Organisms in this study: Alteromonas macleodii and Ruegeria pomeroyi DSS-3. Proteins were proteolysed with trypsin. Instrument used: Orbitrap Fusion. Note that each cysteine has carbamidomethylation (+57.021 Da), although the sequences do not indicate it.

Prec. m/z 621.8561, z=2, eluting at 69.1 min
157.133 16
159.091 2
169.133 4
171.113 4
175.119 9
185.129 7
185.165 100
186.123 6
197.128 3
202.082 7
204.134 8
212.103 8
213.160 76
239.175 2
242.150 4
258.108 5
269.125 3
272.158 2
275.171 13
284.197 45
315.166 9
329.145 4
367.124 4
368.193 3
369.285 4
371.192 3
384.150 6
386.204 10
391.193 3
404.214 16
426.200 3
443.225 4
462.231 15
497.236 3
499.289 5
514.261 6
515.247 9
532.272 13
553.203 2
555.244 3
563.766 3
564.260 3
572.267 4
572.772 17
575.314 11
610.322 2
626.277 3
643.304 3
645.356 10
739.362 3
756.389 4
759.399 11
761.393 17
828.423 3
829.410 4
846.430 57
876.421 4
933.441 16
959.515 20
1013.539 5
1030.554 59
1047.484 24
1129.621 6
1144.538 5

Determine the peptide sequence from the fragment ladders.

The precursor ion (m/z 621.8561, charge 2+) has a neutral mass of 1241.698 Da.

y-ion series, C-terminus onward, starting at 19.018 (water plus a proton):
y2 204.134: +185.116 = maybe G + K; order not shown
y3 275.171: +71.037 = A
y4 404.214: +129.043 = E
y5 532.272: +128.058 = Q
y6 645.356: +113.084 = L/I
y7 759.399: +114.043 = N
y8 846.430: +87.031 = S
y9 959.515: +113.085 = L/I
y10 1030.554: +71.039 = A
y11 1129.621: +99.067 = V
How far from the last y ion to MH+? 113.08 = L/I

For the b series, read from the N-terminus and start from a proton (1.007):
b2 213.160: +212.153 = maybe L/I + V; order not shown
b3 284.197: +71.037 = A

These singly charged ions give only part of the sequence: LVALSNLQEA<gap 185.116>. L is written for L/I.

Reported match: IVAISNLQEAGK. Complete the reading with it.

Gap 185.116 -> GK (185.116)
Total: 1241.698 Da calculated, 1241.698 Da from the precursor.

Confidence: 0.99
Fragment matches: 157.133 (int AI-CO), 171.113 (int VA), 185.129 (int AI), 185.165 (a2+), 186.123 (y2-H2O+), 202.082 (int SN), 204.134 (y2+), 213.160 (b2+), 242.150 (int LQ), 258.108 (int QE), 272.158 (int AIS), 275.171 (y3+), 284.197 (b3+), 315.166 (int ISN), 329.145 (int QEA), 371.192 (int LQE), 386.204 (y4-H2O+), 404.214 (y4+), 443.225 (int SNLQ), 514.261 (y5-H2O+), 515.247 (y5-NH3+), 532.272 (y5+), 645.356 (y6+), 759.399 (y7+), 828.423 (y8-H2O+), 829.410 (y8-NH3+), 846.430 (y8+), 959.515 (y9+), 1030.554 (y10+), 1129.621 (y11+)
Probable co-eluting peptide: VPNGDWIATDR/2 at m/z 622.31, with 175.119 (y1+), 197.128 (b2+), 368.193 (b4+), 391.193 (y3+), 462.231 (y4+), 575.314 (y5+), 761.393 (y6+), 876.421 (y7+), 933.441 (y8+), 1047.484 (y9+), 1144.538 (y10+)